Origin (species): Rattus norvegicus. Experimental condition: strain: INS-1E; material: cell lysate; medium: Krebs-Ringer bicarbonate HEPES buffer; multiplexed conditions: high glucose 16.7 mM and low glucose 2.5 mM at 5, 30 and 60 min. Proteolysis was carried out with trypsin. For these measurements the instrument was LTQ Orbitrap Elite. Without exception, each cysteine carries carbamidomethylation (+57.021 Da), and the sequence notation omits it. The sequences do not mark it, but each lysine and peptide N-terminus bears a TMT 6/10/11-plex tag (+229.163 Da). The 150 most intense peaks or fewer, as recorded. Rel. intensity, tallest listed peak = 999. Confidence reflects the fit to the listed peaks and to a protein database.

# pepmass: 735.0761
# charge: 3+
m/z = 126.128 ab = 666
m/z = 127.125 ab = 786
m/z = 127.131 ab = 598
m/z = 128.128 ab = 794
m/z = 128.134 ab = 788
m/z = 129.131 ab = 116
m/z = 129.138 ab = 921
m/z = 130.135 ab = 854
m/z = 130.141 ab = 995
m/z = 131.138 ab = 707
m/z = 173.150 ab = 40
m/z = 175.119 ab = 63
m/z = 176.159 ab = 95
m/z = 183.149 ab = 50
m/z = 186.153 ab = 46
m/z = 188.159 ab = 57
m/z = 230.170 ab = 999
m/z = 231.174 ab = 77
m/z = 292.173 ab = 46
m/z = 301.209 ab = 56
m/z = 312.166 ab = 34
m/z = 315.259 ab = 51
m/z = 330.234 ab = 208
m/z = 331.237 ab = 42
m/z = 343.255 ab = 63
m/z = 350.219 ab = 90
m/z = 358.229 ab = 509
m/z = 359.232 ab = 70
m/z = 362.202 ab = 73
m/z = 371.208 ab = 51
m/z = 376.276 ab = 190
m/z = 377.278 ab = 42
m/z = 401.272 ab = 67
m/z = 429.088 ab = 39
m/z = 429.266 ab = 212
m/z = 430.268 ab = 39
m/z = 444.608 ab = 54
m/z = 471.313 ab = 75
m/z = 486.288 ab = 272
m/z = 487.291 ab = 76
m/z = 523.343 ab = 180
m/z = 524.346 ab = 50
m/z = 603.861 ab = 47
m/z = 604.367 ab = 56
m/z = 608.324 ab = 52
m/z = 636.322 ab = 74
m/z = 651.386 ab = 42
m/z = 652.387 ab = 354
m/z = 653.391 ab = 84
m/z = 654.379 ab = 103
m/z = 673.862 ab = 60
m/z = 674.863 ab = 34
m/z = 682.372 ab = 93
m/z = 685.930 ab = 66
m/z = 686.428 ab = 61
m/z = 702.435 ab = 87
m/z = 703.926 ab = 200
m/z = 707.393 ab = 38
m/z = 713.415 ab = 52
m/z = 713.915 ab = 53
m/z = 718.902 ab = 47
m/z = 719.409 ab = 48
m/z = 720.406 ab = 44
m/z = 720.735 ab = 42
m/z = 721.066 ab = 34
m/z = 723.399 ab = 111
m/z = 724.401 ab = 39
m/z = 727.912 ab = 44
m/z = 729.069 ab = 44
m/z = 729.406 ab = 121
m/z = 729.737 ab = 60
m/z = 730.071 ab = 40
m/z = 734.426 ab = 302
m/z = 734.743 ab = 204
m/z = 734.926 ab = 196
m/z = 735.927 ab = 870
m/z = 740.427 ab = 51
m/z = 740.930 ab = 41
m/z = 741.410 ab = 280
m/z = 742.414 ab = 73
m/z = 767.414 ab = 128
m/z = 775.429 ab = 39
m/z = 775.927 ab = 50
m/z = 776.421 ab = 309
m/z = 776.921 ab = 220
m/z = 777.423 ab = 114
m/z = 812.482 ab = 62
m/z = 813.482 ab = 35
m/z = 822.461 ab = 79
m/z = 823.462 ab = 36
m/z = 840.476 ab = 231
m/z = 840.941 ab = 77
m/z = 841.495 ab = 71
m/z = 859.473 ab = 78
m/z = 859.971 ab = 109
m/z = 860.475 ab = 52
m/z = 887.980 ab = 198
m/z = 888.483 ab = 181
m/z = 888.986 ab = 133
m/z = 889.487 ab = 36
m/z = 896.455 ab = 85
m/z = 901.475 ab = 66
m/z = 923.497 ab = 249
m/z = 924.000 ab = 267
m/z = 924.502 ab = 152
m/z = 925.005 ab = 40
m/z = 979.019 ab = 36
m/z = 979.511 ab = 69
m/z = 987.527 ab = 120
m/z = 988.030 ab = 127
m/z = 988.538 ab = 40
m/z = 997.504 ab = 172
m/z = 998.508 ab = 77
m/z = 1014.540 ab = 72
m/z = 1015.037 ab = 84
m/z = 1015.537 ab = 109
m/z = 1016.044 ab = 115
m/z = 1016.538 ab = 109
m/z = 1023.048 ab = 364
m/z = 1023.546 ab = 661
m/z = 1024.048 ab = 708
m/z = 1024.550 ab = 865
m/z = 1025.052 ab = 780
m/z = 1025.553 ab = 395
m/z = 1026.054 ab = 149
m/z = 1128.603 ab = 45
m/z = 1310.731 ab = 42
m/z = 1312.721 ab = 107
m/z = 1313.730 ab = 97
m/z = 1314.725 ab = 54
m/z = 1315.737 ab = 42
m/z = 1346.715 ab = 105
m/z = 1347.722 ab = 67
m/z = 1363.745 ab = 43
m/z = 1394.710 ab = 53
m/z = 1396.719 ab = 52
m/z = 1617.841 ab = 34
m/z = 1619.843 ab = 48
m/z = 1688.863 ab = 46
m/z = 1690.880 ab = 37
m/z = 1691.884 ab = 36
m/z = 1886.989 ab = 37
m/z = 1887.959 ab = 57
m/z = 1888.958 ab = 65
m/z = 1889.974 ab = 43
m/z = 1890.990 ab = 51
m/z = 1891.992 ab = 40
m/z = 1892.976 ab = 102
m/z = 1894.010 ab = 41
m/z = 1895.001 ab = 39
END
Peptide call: QAGPASVPLRTEDEFK (very strong, 99%)
Modified residues: only the fixed ones; Elemental formula: C92[13C]8H161N23[15N]2O30; Theoretical neutral mass: 2202.2050 Da; Protein match: Protein disulfide-isomerase A3 (Pdia3, P11598); Protein positions: 131-146; Protein's organism: Rattus norvegicus; Observed mass: 2202.206 Da; Order not shown by the fragments: P4-A5, P8-R10
Fragment assignments: y1 at 376.276, y2 at 523.343, y3 at 652.387, y4 at 767.414, y5 at 896.455, y6 at 997.504, y9 at 1363.745, y9²⁺ at 682.372, y11²⁺ at 775.429, y13²⁺ at 859.473, y14²⁺ at 887.980, y15²⁺ at 923.497, b1 at 358.229, b2 at 429.266, b3 at 486.288, b5 at 654.379, b6 at 741.410, b7 at 840.476, b10²⁺ at 603.861, b12²⁺ at 718.902, b13²⁺ at 776.421, b14²⁺ at 840.941, y9-NH3 at 1346.715, y9-NH3²⁺ at 673.862, b6-H2O at 723.399, b7-H2O at 822.461, a1 at 330.234, a2 at 401.272, a6 at 713.415, a7 at 812.482, p-H2O³⁺ at 729.069, p-NH3³⁺ at 729.406, intact tag at 230.170, reporter ion at 126.128, reporter ion at 127.125, reporter ion at 127.131, reporter ion at 128.128, reporter ion at 128.134, reporter ion at 129.131, reporter ion at 129.138, reporter ion at 130.135, reporter ion at 130.141, reporter ion at 131.138, intact tag M+1 at 231.174, a1 M+1 at 331.237, b1 M+1 at 359.232, y1 M+1 at 377.278, b2 M+1 at 430.268, b3 M+1 at 487.291, y2 M+1 at 524.346, b10²⁺ M+1 at 604.367, y3 M+1 at 653.391, b12²⁺ M+1 at 719.409, b6-H2O M+1 at 724.401, p-NH3³⁺ M+1 at 729.737, p-NH3³⁺ M+2 at 730.071, b6 M+1 at 742.414, y11²⁺ M+1 at 775.927, b13²⁺ M+1 at 776.921, b13²⁺ M+2 at 777.423, a7 M+1 at 813.482, b7-H2O M+1 at 823.462, y13²⁺ M+1 at 859.971, y13²⁺ M+2 at 860.475, y14²⁺ M+1 at 888.483, y14²⁺ M+2 at 888.986, y14²⁺ M+3 at 889.487, y15²⁺ M+1 at 924.000, y15²⁺ M+2 at 924.502, y15²⁺ M+3 at 925.005, y6 M+1 at 998.508, y9-NH3 M+1 at 1347.722